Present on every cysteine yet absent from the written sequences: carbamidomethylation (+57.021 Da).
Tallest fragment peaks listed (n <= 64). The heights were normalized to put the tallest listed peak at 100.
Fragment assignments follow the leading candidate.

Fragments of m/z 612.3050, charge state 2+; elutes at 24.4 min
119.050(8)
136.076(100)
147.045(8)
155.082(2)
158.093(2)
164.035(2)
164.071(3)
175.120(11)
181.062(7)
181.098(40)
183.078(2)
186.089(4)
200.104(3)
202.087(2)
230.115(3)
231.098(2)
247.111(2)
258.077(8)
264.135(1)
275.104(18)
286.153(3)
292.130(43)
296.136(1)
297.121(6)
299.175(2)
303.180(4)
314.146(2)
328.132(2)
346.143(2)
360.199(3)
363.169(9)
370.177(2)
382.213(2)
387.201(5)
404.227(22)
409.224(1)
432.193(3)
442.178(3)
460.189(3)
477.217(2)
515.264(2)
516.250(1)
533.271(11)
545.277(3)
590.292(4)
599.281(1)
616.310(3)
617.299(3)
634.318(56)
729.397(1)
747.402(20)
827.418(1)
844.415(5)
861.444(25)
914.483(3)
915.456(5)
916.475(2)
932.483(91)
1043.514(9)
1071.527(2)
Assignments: 175.120 y1+ | 303.180 y2+ | 404.227 y3+ | 533.271 y4+ | 634.318 y5+ | 747.402 y6+ | 861.444 y7+ | 932.483 y8+ | 292.130 b2+ | 363.169 b3+ | 590.292 b5+ | 158.093 y1-NH3+ | 286.153 y2-NH3+ | 387.201 y3-NH3+ | 515.264 y4-H2O+ | 616.310 y5-H2O+ | 729.397 y6-H2O+ | 844.415 y7-NH3+ | 915.456 y8-NH3+ | 1043.514 y9-NH3+ | 275.104 b2-NH3+ | 346.143 b3-NH3+ | 460.189 b4-NH3+ | 264.135 a2+ | 186.089 internal-AN | 200.104 internal-QA | 230.115 internal-TQ | 231.098 internal-TE | 299.175 internal-ANI | 314.146 internal-QAN | 136.076 imm. Y
Proposed peptide: YQANITETQR
Posterior probability: 99%
Next best: -
Modified residues: none; Elemental formula: C51H82N16O19; Precursor mass error: +1.0 ppm; Matched intensity: 79%; Cleavages seen: 8 of 9; From protein: Fanconi anemia group E protein (FANCE, Q9HB96); Order not shown by the fragments: Y1-Q2

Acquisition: Sample organism: Homo sapiens. The digestion used trypsin. Precursors were fragmented using HCD.